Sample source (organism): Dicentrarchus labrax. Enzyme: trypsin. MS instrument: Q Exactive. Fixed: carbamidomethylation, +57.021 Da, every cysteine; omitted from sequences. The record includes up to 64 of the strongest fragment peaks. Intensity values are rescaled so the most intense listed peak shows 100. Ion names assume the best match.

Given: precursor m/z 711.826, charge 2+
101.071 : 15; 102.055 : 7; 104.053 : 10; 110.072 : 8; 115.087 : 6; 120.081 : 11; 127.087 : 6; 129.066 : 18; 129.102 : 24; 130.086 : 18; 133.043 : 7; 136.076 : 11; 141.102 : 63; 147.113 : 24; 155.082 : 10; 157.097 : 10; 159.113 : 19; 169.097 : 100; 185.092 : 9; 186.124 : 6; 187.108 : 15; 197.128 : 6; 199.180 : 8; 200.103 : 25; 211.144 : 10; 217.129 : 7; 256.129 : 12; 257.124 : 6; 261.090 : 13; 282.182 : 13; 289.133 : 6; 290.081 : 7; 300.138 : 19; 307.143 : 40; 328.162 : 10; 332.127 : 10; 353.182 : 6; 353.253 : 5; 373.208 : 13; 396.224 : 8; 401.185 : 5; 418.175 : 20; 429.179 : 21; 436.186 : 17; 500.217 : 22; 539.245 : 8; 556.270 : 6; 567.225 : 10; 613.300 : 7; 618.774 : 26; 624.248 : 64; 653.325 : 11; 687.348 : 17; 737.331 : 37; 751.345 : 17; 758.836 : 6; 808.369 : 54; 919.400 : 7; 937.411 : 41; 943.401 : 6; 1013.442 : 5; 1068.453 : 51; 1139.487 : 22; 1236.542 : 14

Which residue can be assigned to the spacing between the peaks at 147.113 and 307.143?
Gap 160.030: cysteine (C) with carbamidomethylation, residue mass 160.031.

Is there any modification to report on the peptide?
No, none to report.

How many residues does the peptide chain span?
Residue count: 13.

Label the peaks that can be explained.
169.097 b2-H2O, 624.248 y5, 808.369 y7, 1068.453 y9, 937.411 y8, 307.143 y2, 737.331 y6, 618.774 y11++, 147.113 y1, 129.102 y1-H2O, 500.217 int(PAMEA), 1139.487 y10, 429.179 int(PAME), 418.175 y3-H2O, 300.138 int(PAM), 159.113 a2, 130.086 y1-NH3, 436.186 y3, 187.108 b2, 1236.542 y11, 261.090 int(ME), 256.129 int(SPA), 567.225 y4, 332.127 int(AME), 157.097 int(SP-CO), 104.053 immonium M, 185.092 int(SP), 133.043 immonium C(cam), 102.055 immonium E, 919.400 y8-H2O, 290.081 int(EC), 613.300 int(PAMEAL), 289.133 y2-H2O

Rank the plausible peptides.
VSPAMEALGMECK
Posterior probability: 0.99
Other possibilities: none close